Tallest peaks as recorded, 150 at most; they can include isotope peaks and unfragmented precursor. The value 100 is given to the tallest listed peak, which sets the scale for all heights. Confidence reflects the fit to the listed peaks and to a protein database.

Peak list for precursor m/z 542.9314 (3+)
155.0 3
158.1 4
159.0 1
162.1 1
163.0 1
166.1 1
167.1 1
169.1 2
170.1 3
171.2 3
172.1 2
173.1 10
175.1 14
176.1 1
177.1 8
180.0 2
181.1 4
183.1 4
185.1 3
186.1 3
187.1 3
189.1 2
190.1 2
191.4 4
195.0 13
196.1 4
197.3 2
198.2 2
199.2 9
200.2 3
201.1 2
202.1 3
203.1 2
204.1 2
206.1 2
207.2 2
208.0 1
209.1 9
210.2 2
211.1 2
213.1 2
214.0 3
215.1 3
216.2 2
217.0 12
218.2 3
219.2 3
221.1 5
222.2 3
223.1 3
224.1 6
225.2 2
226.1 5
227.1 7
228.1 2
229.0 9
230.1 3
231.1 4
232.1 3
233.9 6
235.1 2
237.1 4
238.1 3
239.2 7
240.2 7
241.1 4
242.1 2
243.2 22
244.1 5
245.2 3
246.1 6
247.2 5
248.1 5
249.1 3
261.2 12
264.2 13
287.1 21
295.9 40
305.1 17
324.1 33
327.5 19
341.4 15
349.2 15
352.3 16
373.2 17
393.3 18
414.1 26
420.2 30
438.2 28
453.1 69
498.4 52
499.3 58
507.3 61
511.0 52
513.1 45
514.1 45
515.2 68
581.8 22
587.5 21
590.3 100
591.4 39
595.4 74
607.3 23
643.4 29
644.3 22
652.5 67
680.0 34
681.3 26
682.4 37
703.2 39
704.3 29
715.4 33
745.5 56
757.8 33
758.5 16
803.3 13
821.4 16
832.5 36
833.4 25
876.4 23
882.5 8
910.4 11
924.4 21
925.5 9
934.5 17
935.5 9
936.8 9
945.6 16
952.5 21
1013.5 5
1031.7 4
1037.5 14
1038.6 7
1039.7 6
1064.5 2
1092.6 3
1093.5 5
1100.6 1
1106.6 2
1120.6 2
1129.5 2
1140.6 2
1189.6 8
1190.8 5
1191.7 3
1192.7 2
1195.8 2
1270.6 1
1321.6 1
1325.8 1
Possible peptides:
- HWNPFLEIHYDR [confident]
Mods: none
Molecular formula: C77H103N21O19
Monoisotopic mass: 1625.7739 Da
Share of listed intensity explained: 38%
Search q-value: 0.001
Precursor neutral mass: 1625.772 Da
Interpreted peaks: 175.1 -> y1 | 453.1 -> y3 | 590.3 -> y4 | 703.2 -> y5 | 352.3 -> y5²⁺ | 832.5 -> y6 | 945.6 -> y7 | 1092.6 -> y8 | 1189.6 -> y9 | 595.4 -> y9²⁺ | 652.5 -> y10²⁺ | 745.5 -> y11²⁺ | 324.1 -> b2 | 438.2 -> b3 | 682.4 -> b5 | 924.4 -> b7 | 1037.5 -> b8 | 643.4 -> y10-H2O²⁺ | 420.2 -> b3-H2O | 295.9 -> y4²⁺ or a2 | 591.4 -> y4 13C | 925.5 -> b7 13C | 1038.6 -> b8 13C | 1190.8 -> y9 13C

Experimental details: Derived from Arabidopsis thaliana. Digest: trypsin. Instrument for these spectra: LTQ Orbitrap Velos. Fragments were measured at unit resolution, so match them within 0.5 m/z.